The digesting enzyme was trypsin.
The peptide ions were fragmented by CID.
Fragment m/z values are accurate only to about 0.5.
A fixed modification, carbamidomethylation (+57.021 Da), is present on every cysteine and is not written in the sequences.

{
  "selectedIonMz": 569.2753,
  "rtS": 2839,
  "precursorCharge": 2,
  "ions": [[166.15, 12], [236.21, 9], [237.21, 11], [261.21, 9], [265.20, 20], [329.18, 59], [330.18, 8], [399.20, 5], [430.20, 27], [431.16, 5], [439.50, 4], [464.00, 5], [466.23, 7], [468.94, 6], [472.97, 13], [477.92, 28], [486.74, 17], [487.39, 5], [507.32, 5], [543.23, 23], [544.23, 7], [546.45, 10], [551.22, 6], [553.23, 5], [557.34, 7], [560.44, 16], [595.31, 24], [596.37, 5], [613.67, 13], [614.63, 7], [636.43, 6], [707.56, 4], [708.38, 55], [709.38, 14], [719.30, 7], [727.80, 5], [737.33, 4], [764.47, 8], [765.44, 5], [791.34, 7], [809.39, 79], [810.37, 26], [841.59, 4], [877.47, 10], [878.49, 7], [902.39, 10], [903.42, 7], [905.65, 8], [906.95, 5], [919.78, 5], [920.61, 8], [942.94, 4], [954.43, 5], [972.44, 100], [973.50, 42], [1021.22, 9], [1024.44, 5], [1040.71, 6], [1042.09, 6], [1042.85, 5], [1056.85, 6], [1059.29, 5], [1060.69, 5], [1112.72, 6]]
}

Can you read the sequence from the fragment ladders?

Neutral precursor mass: 1136.536 Da, from m/z 569.2753 at charge 2+.

y series, read from the C-terminus, starting from water plus a proton (19.018):
y1 166.15: +147.13 = F
y2 329.18: +163.03 = Y
y3 430.20: +101.02 = T
y4 543.23: +113.03 = L/I
y 902.39: +359.16 = a gap that this step does not resolve
MH+ - last y ion: 235.15 = a gap that this step does not resolve

The b series goes from the N-terminus, and its starting value is a proton (1.007):
b 236.21: +235.20 = a gap that this step does not resolve
b 466.23: +230.02 = a gap that may be D + D, or E + T, or M + V (this step gives no order)
b 595.31: +129.08 = E
b 708.38: +113.07 = L/I
b 809.39: +101.01 = T
b 972.44: +163.05 = Y
Interval from the last b ion to the full peptide (MH+ less H2O): 147.09 = F

Reading, N- to C-terminus: (235.20 Da)(230.02 Da)ELTYF (unresolved stretches are given as masses). L = Leu or Ile.

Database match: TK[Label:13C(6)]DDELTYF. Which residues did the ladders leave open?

235.20: TK[Label:13C(6)], 235.163 by calculation
230.02: DD, 230.054 by calculation
Total: 1136.533 Da calculated, 1136.536 Da from the precursor.

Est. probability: 0.99
Fragment ions: 972.44 = b8, 809.39 = b7, 329.18 = y2, 708.38 = b6, 973.50 = b8 13C, 430.20 = y3, 810.37 = b7 13C, 595.31 = b5, 543.23 = y4, 486.74 = b8++, 560.44 = parent-H2O++, 709.38 = b6 13C, 166.15 = y1, 902.39 = y7, 236.21 = b2, 466.23 = b4, 903.42 = y7 13C, 791.34 = b7-H2O, 544.23 = y4 13C, 596.37 = b5 13C, 431.16 = y3 13C, 954.43 = b8-H2O